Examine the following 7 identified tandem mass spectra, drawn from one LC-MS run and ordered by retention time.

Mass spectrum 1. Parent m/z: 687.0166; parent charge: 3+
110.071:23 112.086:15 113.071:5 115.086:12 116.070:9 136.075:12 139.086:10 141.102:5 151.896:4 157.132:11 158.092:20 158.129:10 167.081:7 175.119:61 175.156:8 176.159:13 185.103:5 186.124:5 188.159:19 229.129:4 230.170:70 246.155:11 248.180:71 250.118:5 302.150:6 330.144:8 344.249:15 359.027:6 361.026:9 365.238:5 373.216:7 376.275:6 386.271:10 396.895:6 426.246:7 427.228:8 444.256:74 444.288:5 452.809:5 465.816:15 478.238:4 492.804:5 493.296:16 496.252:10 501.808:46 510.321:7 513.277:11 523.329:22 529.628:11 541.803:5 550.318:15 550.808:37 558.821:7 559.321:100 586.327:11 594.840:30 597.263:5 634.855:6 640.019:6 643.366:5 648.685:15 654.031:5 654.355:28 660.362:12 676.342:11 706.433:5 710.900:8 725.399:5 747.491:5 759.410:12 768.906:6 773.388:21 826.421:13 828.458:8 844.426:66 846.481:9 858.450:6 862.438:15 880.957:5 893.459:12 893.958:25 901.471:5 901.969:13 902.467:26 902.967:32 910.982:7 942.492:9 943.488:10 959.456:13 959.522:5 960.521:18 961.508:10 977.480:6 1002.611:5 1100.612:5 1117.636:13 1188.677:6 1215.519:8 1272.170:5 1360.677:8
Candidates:
1. (tmt)-RK(tmt)GSDDAPYS(ph)PTAR (99%)
Error: -1.0 ppm | Backbone bonds with an ion: 8 of 13 | Source protein: Lysine-specific demethylase PHF2 (PHF2, O75151) | Residues: 896-909
Assigned peaks: 112.086 -> imm(R-NH3); 136.075 -> imm(Y); 158.092 -> y(1)-NH3; 175.119 -> y(1); 229.129 -> y(2)-NH3; 230.170 -> whole tag; 246.155 -> y(2); 386.271 -> b(1); 426.246 -> y(4)-H2O; 427.228 -> y(4)-NH3; 444.256 -> y(4); 492.804 -> b(5)-H2O 2+; 493.296 -> b(5)-NH3 2+; 501.808 -> b(5) 2+; 513.277 -> y(5)-H3PO4; 550.318 -> b(6)-H2O 2+; 550.808 -> b(6)-NH3 2+; 559.321 -> b(6) 2+; 586.327 -> b(7)-NH3 2+; 594.840 -> b(7) 2+; 634.855 -> b(8)-NH3 2+; 643.366 -> b(8) 2+; 654.355 -> prec-H3PO4 3+; 676.342 -> y(6)-H3PO4; 759.410 -> b(10)-H3PO4 2+; 773.388 -> y(7)-H3PO4; 844.426 -> y(8)-H3PO4; 858.450 -> b(12)-H3PO4 2+; 959.456 -> y(9)-H3PO4; 1002.611 -> b(5); 1100.612 -> b(6)-NH3; 1117.636 -> b(6); 1188.677 -> b(7)

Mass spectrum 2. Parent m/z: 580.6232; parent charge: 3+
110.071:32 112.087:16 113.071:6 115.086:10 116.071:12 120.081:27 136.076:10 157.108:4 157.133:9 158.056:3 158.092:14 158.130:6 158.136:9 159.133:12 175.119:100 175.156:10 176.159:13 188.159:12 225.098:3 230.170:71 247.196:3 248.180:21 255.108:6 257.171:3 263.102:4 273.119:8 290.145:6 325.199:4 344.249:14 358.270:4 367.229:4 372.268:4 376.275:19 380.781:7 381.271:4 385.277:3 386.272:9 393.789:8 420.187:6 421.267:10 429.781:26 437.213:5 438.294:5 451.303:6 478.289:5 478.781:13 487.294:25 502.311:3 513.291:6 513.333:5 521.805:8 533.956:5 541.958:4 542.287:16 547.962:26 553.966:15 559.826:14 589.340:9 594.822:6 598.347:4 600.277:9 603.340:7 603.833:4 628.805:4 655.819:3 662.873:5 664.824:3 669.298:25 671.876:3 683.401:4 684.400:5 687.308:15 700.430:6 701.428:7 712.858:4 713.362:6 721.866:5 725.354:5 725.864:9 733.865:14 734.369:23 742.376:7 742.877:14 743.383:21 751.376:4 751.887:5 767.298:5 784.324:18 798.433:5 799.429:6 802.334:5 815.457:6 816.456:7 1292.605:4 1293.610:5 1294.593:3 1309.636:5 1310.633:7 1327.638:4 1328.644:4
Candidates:
1. (tmt)-RK(tmt)DDS(ph)YFDR (99%)
Error: +1.9 ppm | Backbone bonds with an ion: 8 of 8 | Source protein: Nuclear receptor coactivator 5 (NCOA5, Q9HCD5) | Residues: 139-147
Assigned peaks: 112.087 -> imm(R-NH3); 120.081 -> imm(F); 136.076 -> imm(Y); 157.108 -> y(1)-H2O; 158.092 -> y(1)-NH3; 175.119 -> y(1); 230.170 -> whole tag; 273.119 -> y(2)-NH3; 290.145 -> y(2); 372.268 -> b(2) 2+; 386.272 -> b(1); 420.187 -> y(3)-NH3; 421.267 -> b(3)-NH3 2+; 429.781 -> b(3) 2+; 437.213 -> y(3); 478.289 -> b(4)-H2O 2+; 478.781 -> b(4)-NH3 2+; 487.294 -> b(4) 2+; 521.805 -> b(5)-H3PO4 2+; 547.962 -> prec-H3PO4 3+; 600.277 -> y(4); 603.340 -> b(6)-H3PO4 2+; 628.805 -> y(8)-H3PO4 2+; 669.298 -> y(5)-H3PO4; 725.864 -> b(7) 2+; 784.324 -> y(6)-H3PO4

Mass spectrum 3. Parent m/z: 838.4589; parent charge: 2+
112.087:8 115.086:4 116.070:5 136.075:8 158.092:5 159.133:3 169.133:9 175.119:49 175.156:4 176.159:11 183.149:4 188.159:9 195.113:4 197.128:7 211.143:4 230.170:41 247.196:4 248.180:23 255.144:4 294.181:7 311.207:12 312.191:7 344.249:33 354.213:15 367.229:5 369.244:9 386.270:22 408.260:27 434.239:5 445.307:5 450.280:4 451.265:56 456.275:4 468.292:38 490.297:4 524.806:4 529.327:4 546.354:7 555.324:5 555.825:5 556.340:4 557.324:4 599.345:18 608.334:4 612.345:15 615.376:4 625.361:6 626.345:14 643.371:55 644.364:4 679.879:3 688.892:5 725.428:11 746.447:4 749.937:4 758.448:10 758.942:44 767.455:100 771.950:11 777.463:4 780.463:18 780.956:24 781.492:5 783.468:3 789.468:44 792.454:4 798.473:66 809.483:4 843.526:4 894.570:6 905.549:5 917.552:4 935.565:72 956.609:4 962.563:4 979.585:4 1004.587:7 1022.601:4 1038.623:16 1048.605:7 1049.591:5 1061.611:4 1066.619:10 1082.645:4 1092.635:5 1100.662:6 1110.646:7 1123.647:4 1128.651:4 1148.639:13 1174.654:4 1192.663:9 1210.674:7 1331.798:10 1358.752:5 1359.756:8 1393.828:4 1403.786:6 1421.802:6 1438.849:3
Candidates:
1. (tmt)-RSTS(ph)PIIGSPPVR (95%)
Error: +0.7 ppm | Backbone bonds with an ion: 7 of 12 | Source protein: Protein PAT1 homolog 1 (PATL1, Q86TB9) | Residues: 176-188
Assigned peaks: 112.087 -> imm(R-NH3); 158.092 -> y(1)-NH3; 175.119 -> y(1); 230.170 -> whole tag; 294.181 -> internal PPV; 354.213 -> y(3)-NH3; 386.270 -> b(1); 445.307 -> a(2); 450.280 -> y(4)-H2O; 451.265 -> y(4)-NH3; 456.275 -> b(2)-NH3; 468.292 -> y(4); 546.354 -> a(3); 555.324 -> y(5); 555.825 -> b(9)-H3PO4 2+; 556.340 -> b(3)-H2O; 557.324 -> b(3)-NH3; 612.345 -> y(6); 643.371 -> b(4)-H3PO4; 725.428 -> y(7); 789.468 -> prec-H3PO4 2+; 917.552 -> y(9)-H2O; 935.565 -> y(9); 1004.587 -> y(10)-H3PO4; 1110.646 -> b(9)-H3PO4; 1192.663 -> y(12)-H3PO4

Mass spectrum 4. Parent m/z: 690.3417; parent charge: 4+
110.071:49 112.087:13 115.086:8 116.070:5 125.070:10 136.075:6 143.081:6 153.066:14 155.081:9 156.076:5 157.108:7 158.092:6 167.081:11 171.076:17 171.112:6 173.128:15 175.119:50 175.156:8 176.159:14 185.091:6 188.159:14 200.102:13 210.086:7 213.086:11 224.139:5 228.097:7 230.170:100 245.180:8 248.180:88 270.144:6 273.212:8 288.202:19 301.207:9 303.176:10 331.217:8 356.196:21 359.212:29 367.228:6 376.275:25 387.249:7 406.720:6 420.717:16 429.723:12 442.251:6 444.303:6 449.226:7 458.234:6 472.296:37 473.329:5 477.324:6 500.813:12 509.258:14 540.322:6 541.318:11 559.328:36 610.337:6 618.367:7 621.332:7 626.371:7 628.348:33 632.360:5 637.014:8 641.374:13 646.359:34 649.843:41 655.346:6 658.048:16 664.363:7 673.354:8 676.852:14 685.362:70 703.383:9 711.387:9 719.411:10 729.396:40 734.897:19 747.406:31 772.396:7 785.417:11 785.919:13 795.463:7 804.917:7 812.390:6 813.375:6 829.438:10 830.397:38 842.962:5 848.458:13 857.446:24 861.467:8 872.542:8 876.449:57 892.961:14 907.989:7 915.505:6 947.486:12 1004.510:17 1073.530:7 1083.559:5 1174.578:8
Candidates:
1. (tmt)-ELSSTEAGSTVAGAALRPSHHS(ph)QR (85%)
2. (tmt)-ELSSTEAGSTVAGAALRPS(ph)HHSQR (15%)
These differ only in where the modification sits.
Error: -0.8 ppm | Backbone bonds with an ion: 10 of 23 | Source protein: FK506-binding protein 15 (FKBP15, Q5T1M5) | Residues: 1137-1160
Assigned peaks (first sequence): 110.071 -> imm(H); 112.087 -> imm(R-NH3); 115.086 -> internal AA-CO; 143.081 -> internal AA; 157.108 -> y(1)-H2O; 158.092 -> y(1)-NH3; 167.081 -> internal PS-H2O; 171.112 -> internal VA; 175.119 -> y(1); 185.091 -> internal PS; 200.102 -> internal AGA; 230.170 -> whole tag; 303.176 -> y(2); 331.217 -> a(1); 359.212 -> b(1); 444.303 -> a(2); 472.296 -> b(2); 509.258 -> y(4)-H3PO4; 541.318 -> b(3)-H2O; 559.328 -> b(3); 618.367 -> a(4); 621.332 -> y(11)-H3PO4 2+; 628.348 -> b(4)-H2O; 646.359 -> b(4); 649.843 -> y(12)-H3PO4 2+; 685.362 -> y(13)-H3PO4 2+; 719.411 -> a(5); 729.396 -> b(5)-H2O; 734.897 -> y(14)-H3PO4 2+; 747.406 -> b(5); 785.417 -> y(15)-H3PO4 2+; 785.919 -> y(15)-H3PO4 2+ iso1; 830.397 -> y(7)-H3PO4; 848.458 -> a(6); 857.446 -> y(17)-H3PO4 2+; 876.449 -> b(6); 892.961 -> y(18)-H3PO4 2+; 947.486 -> b(7); 1004.510 -> b(8); 1073.530 -> b(9)-H2O; 1174.578 -> b(10)-H2O

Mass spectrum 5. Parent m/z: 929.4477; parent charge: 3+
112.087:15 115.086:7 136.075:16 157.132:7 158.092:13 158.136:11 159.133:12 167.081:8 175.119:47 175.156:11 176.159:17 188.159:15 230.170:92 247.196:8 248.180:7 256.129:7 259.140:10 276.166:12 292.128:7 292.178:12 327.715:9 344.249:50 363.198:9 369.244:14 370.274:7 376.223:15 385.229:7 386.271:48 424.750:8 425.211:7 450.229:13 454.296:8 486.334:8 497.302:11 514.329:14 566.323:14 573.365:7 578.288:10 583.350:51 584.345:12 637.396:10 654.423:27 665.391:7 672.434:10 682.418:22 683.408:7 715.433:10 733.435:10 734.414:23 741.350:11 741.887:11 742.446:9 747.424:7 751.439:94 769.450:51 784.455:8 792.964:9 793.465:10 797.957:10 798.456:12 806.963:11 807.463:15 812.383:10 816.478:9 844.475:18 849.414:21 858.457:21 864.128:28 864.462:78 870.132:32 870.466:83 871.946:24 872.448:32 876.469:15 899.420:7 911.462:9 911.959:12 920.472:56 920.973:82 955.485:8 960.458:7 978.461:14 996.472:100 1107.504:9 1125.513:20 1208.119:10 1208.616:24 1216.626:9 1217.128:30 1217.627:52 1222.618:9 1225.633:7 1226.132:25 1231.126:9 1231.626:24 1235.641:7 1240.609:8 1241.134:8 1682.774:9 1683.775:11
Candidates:
1. (tmt)-RQS(ph)VS(ph)PPYK(tmt)EPSAYQSSTR (90%)
2. (tmt)-RQS(ph)VSPPY(ph)K(tmt)EPSAYQSSTR (5%)
These differ only in where the modification sits.
Error: -1.1 ppm | Backbone bonds with an ion: 15 of 18 | Source protein: Cyclin-dependent kinase 12 (CDK12, Q9NYV4) | Residues: 272-290
Assigned peaks (first sequence): 112.087 -> imm(R-NH3); 136.075 -> imm(Y); 158.092 -> y(1)-NH3; 175.119 -> y(1); 230.170 -> whole tag; 256.129 -> internal PSA; 259.140 -> y(2)-NH3; 276.166 -> y(2); 292.178 -> b(3)-H3PO4 2+; 363.198 -> y(3); 386.271 -> b(1); 425.211 -> b(5)-H3PO4 2+; 450.229 -> y(4); 486.334 -> a(2); 497.302 -> b(2)-NH3; 514.329 -> b(2); 578.288 -> y(5); 583.350 -> b(3)-H3PO4; 682.418 -> b(4)-H3PO4; 715.433 -> internal PPYK(tmt); 741.350 -> y(6); 741.887 -> y(11) 2+; 747.424 -> internal PYK(tmt)E; 812.383 -> y(7); 844.475 -> internal PPYK(tmt)E; 849.414 -> b(5)-H3PO4; 871.946 -> y(13) 2+; 872.448 -> y(13) 2+ iso1; 899.420 -> y(8); 911.462 -> y(14)-H2O 2+; 911.959 -> y(14)-NH3 2+; 920.472 -> y(14) 2+; 920.973 -> y(14) 2+ iso1; 978.461 -> y(9)-H2O; 996.472 -> y(9); 1107.504 -> y(10)-H2O; 1125.513 -> y(10)

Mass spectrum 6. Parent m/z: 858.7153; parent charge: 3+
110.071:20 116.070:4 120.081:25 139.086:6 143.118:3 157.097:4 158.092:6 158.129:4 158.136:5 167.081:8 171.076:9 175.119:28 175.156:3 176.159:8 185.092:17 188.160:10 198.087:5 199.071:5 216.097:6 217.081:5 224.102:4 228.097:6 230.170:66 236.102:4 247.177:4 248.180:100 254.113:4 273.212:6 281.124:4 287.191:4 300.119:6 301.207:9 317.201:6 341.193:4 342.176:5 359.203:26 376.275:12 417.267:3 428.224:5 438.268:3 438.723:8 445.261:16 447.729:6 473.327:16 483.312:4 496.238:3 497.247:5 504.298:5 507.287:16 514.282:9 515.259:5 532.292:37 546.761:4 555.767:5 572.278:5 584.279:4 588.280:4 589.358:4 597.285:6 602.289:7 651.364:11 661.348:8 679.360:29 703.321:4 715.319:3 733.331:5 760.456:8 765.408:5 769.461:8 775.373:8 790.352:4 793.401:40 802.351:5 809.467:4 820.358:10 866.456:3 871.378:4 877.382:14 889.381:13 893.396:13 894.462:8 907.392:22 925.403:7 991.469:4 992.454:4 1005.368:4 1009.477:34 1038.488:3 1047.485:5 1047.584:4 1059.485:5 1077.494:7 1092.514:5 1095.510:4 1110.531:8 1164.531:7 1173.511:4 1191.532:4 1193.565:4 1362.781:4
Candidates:
1. (tmt)-SQSFNTDTTTSGISSMSSS(ph)PSR (95%)
Error: +3.3 ppm | Backbone bonds with an ion: 10 of 21 | Source protein: Rapamycin-insensitive companion of mTOR (RICTOR, Q6R327) | Residues: 1217-1238
Assigned peaks: 120.081 -> imm(F); 158.092 -> y(1)-NH3; 175.119 -> y(1); 230.170 -> whole tag; 317.201 -> b(1); 341.193 -> y(3)-H2O; 342.176 -> y(3)-NH3; 359.203 -> y(3); 417.267 -> a(2); 428.224 -> y(4)-H3PO4; 445.261 -> b(2); 504.298 -> a(3); 514.282 -> b(3)-H2O; 532.292 -> b(3); 602.289 -> y(6)-H3PO4; 651.364 -> a(4); 661.348 -> b(4)-H2O; 679.360 -> b(4); 733.331 -> y(7)-H3PO4; 765.408 -> a(5); 793.401 -> b(5); 820.358 -> y(8)-H3PO4; 907.392 -> y(9)-H3PO4; 991.469 -> b(7)-H2O; 992.454 -> b(7)-NH3; 1005.368 -> y(9); 1009.477 -> b(7); 1077.494 -> y(11)-H3PO4; 1092.514 -> b(8)-H2O; 1110.531 -> b(8); 1164.531 -> y(12)-H3PO4; 1193.565 -> b(9)-H2O

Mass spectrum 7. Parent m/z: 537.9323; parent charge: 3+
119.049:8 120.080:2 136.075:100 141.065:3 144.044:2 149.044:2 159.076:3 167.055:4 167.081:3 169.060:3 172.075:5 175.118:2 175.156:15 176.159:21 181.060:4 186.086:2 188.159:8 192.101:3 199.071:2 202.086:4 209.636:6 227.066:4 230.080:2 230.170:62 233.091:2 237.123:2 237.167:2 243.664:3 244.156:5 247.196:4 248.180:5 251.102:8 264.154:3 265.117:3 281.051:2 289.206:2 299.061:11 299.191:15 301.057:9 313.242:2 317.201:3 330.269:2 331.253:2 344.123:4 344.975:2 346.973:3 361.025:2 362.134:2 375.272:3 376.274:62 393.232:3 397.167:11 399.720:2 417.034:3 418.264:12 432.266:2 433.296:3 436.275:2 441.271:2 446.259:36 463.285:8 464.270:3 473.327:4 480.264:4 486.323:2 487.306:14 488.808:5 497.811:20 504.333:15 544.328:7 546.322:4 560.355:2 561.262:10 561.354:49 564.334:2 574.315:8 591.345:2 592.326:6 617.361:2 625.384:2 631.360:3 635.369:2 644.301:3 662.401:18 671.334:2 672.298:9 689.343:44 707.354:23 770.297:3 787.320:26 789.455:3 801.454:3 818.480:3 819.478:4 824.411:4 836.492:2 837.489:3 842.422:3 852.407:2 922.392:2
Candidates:
1. (tmt)-S(ph)FQDYTGQK(tmt) (99%)
Error: +0.2 ppm | Backbone bonds with an ion: 7 of 8 | Source protein: Zinc finger CCHC domain-containing protein 17 (ZCCHC17, Q9NP64) | Residues: 114-122
Assigned peaks: 120.080 -> imm(F); 136.075 -> imm(Y); 141.065 -> internal TG-H2O; 159.076 -> internal TG; 186.086 -> internal GQ; 230.170 -> whole tag; 237.123 -> internal YT-CO; 244.156 -> y(2)-NH3 2+; 265.117 -> internal YT; 376.274 -> y(1); 397.167 -> b(1); 446.259 -> b(2)-H3PO4; 486.323 -> y(2)-H2O; 487.306 -> y(2)-NH3; 504.333 -> y(2); 544.328 -> y(3)-NH3; 561.354 -> y(3); 574.315 -> b(3)-H3PO4; 644.301 -> a(3); 662.401 -> y(4); 672.298 -> b(3); 689.343 -> b(4)-H3PO4; 770.297 -> b(4)-NH3; 787.320 -> b(4); 852.407 -> b(5)-H3PO4

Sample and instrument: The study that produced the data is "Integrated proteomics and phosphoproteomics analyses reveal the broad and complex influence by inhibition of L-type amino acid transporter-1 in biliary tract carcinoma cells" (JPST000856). The sample originates from Homo sapiens. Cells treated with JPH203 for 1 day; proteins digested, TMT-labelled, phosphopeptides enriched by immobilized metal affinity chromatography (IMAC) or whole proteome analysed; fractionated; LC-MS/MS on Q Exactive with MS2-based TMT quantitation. Peptides were produced with trypsin as the protease. Instrument of acquisition: Q Exactive.